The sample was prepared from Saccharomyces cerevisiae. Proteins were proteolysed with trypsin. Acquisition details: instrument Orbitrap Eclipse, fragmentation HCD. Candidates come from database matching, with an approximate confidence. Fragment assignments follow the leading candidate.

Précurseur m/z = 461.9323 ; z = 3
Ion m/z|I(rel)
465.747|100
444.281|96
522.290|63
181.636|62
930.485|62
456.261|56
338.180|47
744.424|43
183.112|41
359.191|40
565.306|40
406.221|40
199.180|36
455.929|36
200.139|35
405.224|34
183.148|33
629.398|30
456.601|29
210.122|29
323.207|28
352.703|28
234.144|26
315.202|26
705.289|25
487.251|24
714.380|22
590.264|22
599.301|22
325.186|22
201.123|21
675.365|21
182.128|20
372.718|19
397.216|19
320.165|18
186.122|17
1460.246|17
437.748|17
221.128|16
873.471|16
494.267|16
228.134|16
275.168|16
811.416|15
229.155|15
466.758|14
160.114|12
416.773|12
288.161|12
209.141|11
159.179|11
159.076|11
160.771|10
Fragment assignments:
- y2, 234.14
- y4, 444.28
- y6, 629.40
- y6++, 315.20
- y7, 744.42
- y7++, 372.72
- y8, 873.47
- y9, 930.49
- y9++, 465.75
- y10++, 522.29
- b2, 228.13
- b2-H2O, 210.12
- b3-H2O, 323.21
- a2, 200.14
- p-H2O+++, 455.93
- p-NH3+++, 456.26
- internal LS-H2O, 183.11
- internal GK, 186.12
- internal LS, 201.12
Proposed sequence: QVILGEDGKPLSK - 99%
Mods: none | Formula: C61H106N16O20 | Matched intensity: 48% | Bond coverage: 8 of 12 | Specificity: one end was not made by the enzyme | Stretches of unproven order: Q1-V2, G8-K9, P10-L11, S12-K13